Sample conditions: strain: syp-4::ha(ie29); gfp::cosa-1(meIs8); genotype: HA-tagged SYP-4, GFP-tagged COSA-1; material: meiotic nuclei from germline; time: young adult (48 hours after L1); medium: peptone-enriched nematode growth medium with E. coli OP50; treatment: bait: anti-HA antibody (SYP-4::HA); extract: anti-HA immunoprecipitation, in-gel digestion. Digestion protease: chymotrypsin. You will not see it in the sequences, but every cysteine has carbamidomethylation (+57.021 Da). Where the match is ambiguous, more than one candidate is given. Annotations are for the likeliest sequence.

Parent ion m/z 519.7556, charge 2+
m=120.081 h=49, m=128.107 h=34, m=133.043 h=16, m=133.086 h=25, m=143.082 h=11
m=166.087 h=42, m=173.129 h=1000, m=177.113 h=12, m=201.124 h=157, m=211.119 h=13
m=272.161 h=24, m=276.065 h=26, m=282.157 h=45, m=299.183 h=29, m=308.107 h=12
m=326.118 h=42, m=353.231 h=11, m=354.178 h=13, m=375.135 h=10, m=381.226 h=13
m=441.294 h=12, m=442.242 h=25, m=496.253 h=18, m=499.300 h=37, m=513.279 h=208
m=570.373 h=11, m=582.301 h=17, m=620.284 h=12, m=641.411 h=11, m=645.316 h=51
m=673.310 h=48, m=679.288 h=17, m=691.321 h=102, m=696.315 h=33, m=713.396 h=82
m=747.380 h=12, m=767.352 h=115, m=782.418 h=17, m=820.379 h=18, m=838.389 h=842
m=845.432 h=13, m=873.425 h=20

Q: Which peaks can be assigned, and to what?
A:
120.081  imm F
133.043  imm C(cam)
143.082  int(AA)
166.087  y1
173.129  a2
201.124  b2
272.161  b3
276.065  int(DC)
299.183  int(AAR)
308.107  y2-H2O
326.118  y2
375.135  int(VDC)
442.242  int(ARVD)
499.300  b5
679.288  y5-NH3
696.315  y5
713.396  b7
767.352  y6
820.379  y7-H2O
838.389  y7
845.432  a8
873.425  b8

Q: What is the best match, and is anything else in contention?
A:
#1 SIAARVDCF	high

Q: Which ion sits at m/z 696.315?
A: The peak at m/z 696.315 is assigned to y5, which represents the last 5 residues (RVDCF), charge 1+.

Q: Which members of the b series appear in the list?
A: b2, b3, b5, b7 and b8.